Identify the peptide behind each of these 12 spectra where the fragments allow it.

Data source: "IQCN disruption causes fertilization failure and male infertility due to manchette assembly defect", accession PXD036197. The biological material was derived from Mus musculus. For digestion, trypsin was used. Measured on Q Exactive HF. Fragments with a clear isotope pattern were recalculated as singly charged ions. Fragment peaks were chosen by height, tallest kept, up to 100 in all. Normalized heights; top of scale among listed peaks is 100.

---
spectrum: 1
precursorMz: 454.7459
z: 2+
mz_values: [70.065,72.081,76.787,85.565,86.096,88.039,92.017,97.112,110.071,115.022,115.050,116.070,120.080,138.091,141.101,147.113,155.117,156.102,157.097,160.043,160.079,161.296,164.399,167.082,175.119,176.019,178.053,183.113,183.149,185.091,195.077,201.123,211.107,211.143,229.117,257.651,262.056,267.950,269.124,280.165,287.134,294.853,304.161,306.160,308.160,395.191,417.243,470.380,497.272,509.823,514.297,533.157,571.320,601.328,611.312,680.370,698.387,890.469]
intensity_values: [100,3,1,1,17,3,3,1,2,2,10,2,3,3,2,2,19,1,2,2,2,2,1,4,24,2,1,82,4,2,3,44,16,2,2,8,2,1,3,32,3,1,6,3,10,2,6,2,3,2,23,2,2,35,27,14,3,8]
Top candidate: no confident match

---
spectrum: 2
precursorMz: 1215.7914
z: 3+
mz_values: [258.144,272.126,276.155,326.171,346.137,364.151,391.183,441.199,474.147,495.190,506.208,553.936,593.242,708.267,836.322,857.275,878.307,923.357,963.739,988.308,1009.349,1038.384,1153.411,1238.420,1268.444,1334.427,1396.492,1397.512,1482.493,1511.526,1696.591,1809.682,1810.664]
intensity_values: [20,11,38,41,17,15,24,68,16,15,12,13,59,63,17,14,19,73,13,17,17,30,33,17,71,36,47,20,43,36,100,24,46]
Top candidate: FSEMMDHMGGDEDVDLPEVDGADDDSQDSDDEK
Estimated probability: 0.99
Peak assignments: y2 (276.155), y3 (391.183), y4 (506.208), y5 (593.242), y6 (708.267), y7 (836.322), y8 (923.357), y9 (1038.384), y10 (1153.411), y11 (1268.444), y13 (1396.492), y14 (1511.526), b3 (364.151), b4 (495.190), b7 (878.307), b8 (1009.349), b11 (1238.420), b13 (1482.493), b15 (1696.591), b16 (1809.682), y2-H2O (258.144), b3-H2O (346.137), VDG internal (272.126), DLP internal (326.171), PEVD internal (441.199)

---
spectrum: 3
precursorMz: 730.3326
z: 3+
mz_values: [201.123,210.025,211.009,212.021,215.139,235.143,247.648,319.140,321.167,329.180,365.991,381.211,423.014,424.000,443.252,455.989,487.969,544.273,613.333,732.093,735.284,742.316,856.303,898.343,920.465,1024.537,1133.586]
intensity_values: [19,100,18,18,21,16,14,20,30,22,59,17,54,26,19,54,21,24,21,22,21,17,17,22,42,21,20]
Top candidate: unassigned

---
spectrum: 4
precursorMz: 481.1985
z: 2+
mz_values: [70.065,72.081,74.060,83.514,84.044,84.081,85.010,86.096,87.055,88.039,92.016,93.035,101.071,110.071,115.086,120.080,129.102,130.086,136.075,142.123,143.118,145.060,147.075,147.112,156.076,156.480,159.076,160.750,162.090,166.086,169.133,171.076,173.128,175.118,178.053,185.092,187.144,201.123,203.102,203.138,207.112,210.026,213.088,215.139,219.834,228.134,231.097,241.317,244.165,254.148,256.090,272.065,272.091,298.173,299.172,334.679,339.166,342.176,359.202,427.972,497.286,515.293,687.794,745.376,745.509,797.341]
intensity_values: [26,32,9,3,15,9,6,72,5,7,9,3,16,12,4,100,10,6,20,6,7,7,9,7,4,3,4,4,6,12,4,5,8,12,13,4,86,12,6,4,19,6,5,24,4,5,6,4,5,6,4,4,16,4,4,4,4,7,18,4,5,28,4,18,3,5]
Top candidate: unassigned

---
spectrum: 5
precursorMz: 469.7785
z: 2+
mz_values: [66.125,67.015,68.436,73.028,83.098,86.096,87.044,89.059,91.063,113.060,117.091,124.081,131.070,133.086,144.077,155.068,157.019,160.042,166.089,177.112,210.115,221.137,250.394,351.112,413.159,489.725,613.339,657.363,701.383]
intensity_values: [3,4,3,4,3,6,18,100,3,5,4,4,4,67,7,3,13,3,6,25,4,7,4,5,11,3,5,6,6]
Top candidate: unknown

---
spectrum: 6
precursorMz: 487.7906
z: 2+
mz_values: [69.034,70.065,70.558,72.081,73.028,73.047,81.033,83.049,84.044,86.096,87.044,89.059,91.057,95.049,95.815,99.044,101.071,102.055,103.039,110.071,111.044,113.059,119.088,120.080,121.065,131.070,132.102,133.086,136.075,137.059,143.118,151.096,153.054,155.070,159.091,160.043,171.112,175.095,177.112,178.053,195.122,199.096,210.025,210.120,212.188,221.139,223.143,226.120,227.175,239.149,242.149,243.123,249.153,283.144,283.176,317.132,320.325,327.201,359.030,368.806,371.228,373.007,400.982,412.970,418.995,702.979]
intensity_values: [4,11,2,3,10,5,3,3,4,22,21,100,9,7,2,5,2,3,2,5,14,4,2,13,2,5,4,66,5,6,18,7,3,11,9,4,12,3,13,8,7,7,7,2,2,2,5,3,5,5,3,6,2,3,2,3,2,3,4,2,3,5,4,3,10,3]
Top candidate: unassigned

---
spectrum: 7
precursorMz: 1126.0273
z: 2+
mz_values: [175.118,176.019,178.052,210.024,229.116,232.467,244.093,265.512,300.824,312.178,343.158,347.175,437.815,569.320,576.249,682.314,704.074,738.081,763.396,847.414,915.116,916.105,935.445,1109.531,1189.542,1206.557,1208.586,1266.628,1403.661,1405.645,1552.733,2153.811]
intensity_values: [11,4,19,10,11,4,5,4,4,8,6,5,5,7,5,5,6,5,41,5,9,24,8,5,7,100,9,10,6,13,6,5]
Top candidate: VELNDQFAQPSSGDGHSGLHR
Estimated probability: 0.90
Peak assignments: y1 (175.118), y2 (312.178), y5 (569.320), y7 (763.396), y9 (935.445), y12 (1206.557), y14 (1405.645), y15 (1552.733), b2 (229.116), y12-NH3 (1189.542), b6-NH3 (682.314), DQ internal (244.093), LND internal (343.158)

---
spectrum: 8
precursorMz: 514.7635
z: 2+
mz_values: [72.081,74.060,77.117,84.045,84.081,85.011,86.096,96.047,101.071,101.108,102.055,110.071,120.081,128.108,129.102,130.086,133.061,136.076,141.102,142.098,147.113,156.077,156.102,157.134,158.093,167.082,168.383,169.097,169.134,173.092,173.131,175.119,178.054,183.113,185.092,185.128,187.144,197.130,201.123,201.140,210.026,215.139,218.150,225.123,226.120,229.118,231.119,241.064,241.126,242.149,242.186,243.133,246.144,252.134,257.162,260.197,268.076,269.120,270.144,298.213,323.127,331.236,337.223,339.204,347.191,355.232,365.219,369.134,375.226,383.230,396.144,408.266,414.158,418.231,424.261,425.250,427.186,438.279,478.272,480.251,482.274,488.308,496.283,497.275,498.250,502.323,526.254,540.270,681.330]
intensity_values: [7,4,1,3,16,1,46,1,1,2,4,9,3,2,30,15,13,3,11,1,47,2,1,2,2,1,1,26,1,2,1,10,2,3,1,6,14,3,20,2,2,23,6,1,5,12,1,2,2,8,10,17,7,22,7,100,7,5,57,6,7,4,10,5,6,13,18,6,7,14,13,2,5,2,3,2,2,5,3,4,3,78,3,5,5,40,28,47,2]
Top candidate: no peptide assigned

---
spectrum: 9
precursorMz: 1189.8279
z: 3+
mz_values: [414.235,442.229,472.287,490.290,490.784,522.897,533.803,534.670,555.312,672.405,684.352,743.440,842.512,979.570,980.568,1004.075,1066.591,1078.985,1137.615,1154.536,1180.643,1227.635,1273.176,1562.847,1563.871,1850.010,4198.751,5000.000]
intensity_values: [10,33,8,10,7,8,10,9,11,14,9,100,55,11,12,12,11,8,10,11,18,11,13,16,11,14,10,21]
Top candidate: no peptide assigned

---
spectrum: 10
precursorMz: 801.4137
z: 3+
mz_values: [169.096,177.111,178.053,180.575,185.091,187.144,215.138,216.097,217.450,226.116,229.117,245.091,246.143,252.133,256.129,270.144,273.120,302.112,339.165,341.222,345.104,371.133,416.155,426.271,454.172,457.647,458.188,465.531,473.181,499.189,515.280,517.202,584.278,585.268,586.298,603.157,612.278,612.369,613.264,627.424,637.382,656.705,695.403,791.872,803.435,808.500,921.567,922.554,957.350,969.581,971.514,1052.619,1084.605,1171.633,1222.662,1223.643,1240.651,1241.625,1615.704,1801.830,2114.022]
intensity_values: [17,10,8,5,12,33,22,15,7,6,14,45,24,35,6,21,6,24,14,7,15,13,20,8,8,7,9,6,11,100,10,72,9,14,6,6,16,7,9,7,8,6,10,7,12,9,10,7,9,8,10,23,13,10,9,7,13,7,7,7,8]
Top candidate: no peptide assigned

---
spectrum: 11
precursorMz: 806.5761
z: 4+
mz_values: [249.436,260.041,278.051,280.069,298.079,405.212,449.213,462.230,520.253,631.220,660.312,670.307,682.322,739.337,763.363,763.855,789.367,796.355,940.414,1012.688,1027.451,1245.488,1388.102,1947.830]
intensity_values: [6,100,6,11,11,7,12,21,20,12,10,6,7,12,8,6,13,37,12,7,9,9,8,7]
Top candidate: GGSGGSHGGGSGFGGESGGSYGGGEEASGSGGGYGGGSGK
Estimated probability: 0.60
Peak assignments: y5 (405.212), y6 (462.230), y8 (682.322), y9 (739.337), y10 (796.355), y12 (940.414), y13 (1027.451), b16 (1245.488)

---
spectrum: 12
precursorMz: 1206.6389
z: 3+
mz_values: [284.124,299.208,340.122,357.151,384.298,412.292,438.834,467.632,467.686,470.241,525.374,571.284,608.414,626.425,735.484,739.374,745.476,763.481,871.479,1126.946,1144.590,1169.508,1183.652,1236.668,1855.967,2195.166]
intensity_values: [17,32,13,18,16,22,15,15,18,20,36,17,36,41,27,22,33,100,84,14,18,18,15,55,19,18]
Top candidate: no confident match